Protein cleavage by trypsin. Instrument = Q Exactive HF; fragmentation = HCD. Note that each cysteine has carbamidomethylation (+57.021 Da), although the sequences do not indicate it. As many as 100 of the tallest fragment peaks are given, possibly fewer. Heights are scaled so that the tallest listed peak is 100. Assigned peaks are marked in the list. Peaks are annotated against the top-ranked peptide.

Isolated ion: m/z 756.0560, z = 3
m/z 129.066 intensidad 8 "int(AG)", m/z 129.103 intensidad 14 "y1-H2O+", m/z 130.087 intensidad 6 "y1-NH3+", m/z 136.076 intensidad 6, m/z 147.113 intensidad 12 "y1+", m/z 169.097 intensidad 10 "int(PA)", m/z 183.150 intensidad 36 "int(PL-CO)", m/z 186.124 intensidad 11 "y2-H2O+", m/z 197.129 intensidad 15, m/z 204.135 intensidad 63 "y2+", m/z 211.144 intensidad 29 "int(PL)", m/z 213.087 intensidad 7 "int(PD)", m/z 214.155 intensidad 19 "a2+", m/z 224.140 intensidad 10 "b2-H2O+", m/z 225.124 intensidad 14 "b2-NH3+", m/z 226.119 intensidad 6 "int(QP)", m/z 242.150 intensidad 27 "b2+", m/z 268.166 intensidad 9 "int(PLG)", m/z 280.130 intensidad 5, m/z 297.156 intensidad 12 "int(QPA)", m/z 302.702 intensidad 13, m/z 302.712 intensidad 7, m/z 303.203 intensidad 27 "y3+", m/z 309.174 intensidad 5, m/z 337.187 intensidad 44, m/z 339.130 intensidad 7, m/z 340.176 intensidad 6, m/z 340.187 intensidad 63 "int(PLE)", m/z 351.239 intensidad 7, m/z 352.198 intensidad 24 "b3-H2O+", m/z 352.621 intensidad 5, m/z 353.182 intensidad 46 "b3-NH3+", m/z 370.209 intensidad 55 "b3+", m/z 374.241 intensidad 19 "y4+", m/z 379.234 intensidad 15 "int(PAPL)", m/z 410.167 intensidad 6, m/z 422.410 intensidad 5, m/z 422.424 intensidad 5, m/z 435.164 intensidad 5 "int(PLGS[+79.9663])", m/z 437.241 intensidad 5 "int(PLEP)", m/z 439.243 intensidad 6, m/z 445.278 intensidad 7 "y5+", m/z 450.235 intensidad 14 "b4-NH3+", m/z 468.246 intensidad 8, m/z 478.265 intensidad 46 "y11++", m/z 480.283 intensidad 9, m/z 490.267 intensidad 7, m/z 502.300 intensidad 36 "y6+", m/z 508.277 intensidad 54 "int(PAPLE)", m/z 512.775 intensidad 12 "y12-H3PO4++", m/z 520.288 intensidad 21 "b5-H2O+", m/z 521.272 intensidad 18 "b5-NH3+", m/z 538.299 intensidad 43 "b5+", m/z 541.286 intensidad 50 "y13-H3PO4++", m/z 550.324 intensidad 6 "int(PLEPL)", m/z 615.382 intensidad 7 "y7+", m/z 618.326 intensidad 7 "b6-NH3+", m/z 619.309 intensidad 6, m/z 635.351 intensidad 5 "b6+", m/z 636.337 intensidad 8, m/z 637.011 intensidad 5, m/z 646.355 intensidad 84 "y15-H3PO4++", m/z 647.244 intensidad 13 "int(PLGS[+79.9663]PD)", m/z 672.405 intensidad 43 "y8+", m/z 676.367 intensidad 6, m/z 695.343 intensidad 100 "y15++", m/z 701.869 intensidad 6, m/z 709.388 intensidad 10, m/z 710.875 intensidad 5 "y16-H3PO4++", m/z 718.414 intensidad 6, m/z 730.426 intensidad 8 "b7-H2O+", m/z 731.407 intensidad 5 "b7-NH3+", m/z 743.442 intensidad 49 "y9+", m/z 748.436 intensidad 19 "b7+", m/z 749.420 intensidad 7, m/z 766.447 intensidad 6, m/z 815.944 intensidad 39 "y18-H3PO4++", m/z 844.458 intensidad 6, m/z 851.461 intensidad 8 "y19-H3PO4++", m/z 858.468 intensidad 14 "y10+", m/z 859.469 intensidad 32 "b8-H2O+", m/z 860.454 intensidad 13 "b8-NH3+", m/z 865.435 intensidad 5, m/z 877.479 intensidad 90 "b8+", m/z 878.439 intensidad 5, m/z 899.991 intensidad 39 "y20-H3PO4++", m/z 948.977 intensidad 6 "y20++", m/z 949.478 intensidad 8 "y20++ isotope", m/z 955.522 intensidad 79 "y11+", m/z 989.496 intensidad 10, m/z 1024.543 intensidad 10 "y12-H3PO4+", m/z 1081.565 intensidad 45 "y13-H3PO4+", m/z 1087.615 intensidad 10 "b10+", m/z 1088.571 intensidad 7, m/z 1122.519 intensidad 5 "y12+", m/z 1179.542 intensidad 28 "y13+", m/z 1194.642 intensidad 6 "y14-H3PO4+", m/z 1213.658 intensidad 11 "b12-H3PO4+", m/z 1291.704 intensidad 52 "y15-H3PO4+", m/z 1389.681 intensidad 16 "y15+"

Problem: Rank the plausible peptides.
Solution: QLQPAPLEPLGS[+79.9663]PDAGLGAAVGK
Confidence: almost certain

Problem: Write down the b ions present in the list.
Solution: b2, b3, b5, b6, b7, b8 and b10.

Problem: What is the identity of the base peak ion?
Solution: The signal at m/z 695.343 corresponds to y15++, namely the last 15 residues (PLGSPDAGLGAAVGK), charge 2+.